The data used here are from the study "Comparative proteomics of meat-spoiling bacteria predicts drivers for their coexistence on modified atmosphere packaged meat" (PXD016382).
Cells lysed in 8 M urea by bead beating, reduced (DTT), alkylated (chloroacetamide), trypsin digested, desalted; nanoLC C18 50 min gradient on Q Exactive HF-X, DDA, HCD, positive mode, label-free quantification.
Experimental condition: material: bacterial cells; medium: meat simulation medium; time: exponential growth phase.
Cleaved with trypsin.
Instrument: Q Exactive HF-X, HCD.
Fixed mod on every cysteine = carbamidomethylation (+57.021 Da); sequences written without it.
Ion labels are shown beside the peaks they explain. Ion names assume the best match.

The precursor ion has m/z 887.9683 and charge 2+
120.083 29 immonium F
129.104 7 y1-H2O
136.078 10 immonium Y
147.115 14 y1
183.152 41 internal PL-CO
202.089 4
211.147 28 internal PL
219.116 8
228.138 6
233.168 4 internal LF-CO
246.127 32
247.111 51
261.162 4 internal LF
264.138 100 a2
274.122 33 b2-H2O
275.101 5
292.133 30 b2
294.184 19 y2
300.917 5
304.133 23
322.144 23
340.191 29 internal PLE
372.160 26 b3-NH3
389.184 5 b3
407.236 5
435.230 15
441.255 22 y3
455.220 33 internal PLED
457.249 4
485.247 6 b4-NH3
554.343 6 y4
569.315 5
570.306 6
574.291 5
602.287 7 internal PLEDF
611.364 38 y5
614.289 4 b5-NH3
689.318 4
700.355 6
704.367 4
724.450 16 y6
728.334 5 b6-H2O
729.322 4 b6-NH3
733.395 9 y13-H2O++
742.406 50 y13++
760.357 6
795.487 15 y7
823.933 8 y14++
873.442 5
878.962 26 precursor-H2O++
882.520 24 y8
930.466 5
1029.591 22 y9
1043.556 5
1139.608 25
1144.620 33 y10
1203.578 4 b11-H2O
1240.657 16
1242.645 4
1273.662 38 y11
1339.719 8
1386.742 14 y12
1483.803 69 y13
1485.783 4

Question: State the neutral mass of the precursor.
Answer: Mass (neutral) 1773.922 Da, computed as (m/z − 1.00728) × 2.

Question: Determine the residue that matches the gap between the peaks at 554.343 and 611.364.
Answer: gap=57.021; residue=glycine (G); residue mass=57.021

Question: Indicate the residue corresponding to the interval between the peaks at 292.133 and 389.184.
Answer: The separation is 97.051, consistent with proline (P) at residue mass 97.053.

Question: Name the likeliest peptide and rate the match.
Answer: QYPLEDFSAIGLFFK (very strong, 99%)

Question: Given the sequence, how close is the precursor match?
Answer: The calculated m/z is 887.9562, so the error is +13.7 ppm.

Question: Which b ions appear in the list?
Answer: b2 and b3.